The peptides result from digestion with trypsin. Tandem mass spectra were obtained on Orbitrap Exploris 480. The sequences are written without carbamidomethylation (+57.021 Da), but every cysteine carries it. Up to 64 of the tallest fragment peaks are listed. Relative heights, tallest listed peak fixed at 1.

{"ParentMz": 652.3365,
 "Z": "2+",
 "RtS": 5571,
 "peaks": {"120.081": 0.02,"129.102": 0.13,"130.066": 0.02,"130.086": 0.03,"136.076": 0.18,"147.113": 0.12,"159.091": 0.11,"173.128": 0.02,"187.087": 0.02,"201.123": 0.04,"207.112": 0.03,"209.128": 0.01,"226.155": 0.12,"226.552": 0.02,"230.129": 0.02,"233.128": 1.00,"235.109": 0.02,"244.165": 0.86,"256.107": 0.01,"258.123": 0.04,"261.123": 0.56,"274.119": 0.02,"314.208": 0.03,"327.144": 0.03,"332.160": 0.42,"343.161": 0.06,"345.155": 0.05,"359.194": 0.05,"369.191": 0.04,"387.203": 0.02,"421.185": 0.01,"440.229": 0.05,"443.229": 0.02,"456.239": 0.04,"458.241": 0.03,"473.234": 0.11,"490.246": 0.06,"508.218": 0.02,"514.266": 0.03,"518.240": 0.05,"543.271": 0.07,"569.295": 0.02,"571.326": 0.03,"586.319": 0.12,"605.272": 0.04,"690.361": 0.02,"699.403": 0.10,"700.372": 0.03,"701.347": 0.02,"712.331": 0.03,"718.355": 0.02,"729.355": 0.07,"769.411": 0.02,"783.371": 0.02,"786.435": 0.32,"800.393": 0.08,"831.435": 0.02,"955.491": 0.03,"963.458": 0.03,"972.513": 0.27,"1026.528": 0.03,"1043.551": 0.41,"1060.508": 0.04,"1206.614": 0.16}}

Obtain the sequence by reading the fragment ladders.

The 2+ precursor ion, m/z 652.3365, has neutral mass 1302.658 Da.

y ladder as read from the C-terminus, with water plus a proton (19.018) as the base:
y1 147.113: +128.095 = K
y2 244.165: +97.052 = P
y3 359.194: +115.029 = D
y4 473.234: +114.040 = N
y5 586.319: +113.085 = L/I
y6 699.403: +113.084 = L/I
y7 786.435: +87.032 = S
y8 972.513: +186.078 = W
y9 1043.551: +71.038 = A
y10 1206.614: +163.063 = Y
What remains between the final y ion and the whole peptide (MH+)? 97.05 = P

b series from the N-terminal end, starting value H+ (1.007):
b2 261.123: +260.116 = a mass that would fit L/I + M(+15.99), or P + Y
b3 332.160: +71.037 = A
b4 518.240: +186.080 = W
b5 605.272: +87.032 = S
b6 718.355: +113.083 = L/I
b7 831.435: +113.080 = L/I
b9 1060.508: +229.073 = a mass that would fit D + N
MH+ less water exceeds the last b ion by 225.15, corresponding to a mass that would fit K + P

Result: PYAWSLLNDPK, 1302.661 Da (calculated). The steps do not tell L from I, so the letters chosen there are not shown by the ladders.

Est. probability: 99%
Peak assignments: 147.113 = y1, 244.165 = y2, 359.194 = y3, 473.234 = y4, 586.319 = y5, 699.403 = y6, 786.435 = y7, 972.513 = y8, 1043.551 = y9, 1206.614 = y10, 261.123 = b2, 332.160 = b3, 518.240 = b4, 605.272 = b5, 718.355 = b6, 831.435 = b7, 1060.508 = b9, 129.102 = y1-H2O, 130.086 = y1-NH3, 226.155 = y2-H2O, 569.295 = y5-NH3, 769.411 = y7-NH3, 955.491 = y8-NH3, 1026.528 = y9-NH3, 233.128 = a2, 490.246 = a4, 690.361 = a6, 173.128 = int SL-CO, 201.123 = int SL, 207.112 = int YA-CO, 230.129 = int AW-CO, 235.109 = int YA, 256.107 = int WS-H2O, 258.123 = int AW, 274.119 = int WS, 314.208 = int SLL, 327.144 = int AWS-H2O, 343.161 = int LND, 345.155 = int AWS, 369.191 = int WSL-H2O, 387.203 = int WSL, 421.185 = int YAW, 458.241 = int AWSL, 508.218 = int YAWS, 136.076 = imm. Y, 159.091 = imm. W